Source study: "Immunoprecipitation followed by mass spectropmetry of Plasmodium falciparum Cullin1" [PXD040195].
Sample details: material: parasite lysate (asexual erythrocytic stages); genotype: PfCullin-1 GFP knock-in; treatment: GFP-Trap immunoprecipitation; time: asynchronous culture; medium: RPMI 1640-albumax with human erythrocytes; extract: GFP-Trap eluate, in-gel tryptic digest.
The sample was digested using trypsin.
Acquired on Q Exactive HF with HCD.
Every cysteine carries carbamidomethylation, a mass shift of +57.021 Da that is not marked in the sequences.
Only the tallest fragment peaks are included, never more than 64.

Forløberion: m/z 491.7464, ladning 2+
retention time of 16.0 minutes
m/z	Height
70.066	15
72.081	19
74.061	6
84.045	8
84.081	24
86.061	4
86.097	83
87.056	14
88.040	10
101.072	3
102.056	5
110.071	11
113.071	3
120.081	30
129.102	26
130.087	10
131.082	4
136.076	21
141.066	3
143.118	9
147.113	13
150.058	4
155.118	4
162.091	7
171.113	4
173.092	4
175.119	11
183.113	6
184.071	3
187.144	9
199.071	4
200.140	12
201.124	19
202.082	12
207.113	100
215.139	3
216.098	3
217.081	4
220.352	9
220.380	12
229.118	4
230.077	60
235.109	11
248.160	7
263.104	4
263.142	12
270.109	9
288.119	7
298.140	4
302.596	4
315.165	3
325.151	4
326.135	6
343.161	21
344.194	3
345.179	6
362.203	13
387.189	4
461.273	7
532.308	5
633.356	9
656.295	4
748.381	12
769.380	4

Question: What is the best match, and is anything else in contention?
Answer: SFDTAVNTK
Match confidence: near certain
Not ruled out: none

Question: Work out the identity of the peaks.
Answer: 147.113 -> y1 +K, 248.160 -> y2 +T, 362.203 -> y3 +N, 461.273 -> y4 +V, 532.308 -> y5 +A, 633.356 -> y6 +T, 748.381 -> y7 +D, 235.109 -> b2 +SF, 129.102 -> y1-H2O, 130.087 -> y1-NH3, 344.194 -> y3-H2O, 345.179 -> y3-NH3, 207.113 -> a2, 270.109 -> int(DTA-H2O), 288.119 -> int(DTA), 315.165 -> int(VNT), 387.189 -> int(DTAV), 72.081 -> Imm-V, 74.061 -> Imm-T, 84.081 -> Imm-K-NH3, 87.056 -> Imm-N, 88.040 -> Imm-D, 120.081 -> Imm-F

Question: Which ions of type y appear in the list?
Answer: y1, y2, y3, y4, y5, y6 and y7.